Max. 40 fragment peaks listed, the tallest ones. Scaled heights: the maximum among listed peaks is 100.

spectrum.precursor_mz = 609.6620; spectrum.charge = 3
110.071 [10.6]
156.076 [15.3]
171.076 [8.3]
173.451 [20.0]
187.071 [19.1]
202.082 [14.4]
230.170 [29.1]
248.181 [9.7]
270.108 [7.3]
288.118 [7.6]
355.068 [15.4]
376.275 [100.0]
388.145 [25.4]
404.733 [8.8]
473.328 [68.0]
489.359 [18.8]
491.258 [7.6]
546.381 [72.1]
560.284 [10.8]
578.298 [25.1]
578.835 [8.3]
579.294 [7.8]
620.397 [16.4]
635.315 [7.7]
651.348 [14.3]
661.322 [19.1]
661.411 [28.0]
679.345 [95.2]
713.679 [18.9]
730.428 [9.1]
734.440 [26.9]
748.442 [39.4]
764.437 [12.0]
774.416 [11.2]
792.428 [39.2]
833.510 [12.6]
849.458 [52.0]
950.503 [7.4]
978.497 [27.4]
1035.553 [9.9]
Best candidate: (+229.16)-SSSSTIGETSDGLK(+229.16)
Confidence: very strong, 99%
Elemental formula: C70[13C]8H133N17[15N]2O30 | Theoretical neutral mass: 1825.9675 Da | Matched intensity: 67% | Neutral mass: 1825.964 Da | Residues whose order the peaks leave open: S1-S3
Peak assignments: y1 (376.28), y2 (489.36), y3 (546.38), y4 (661.41), y5 (748.44), y8 (1035.55), b3 (491.26), b4 (578.30), b5 (679.35), b6 (792.43), b7 (849.46), b8 (978.50), y5-H2O (730.43), b4-H2O (560.28), b6-H2O (774.42), a5 (651.35), a6 (764.44), a8 (950.50), internal-GE (187.07), internal-GET-H2O (270.11), internal-GET (288.12), cleaved tag (230.17)

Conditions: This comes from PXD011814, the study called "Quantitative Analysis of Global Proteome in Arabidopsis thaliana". The origin of the sample is Arabidopsis thaliana. Experimental condition: material: seedling. Digestion was done with trypsin. Measured on Q Exactive (HCD).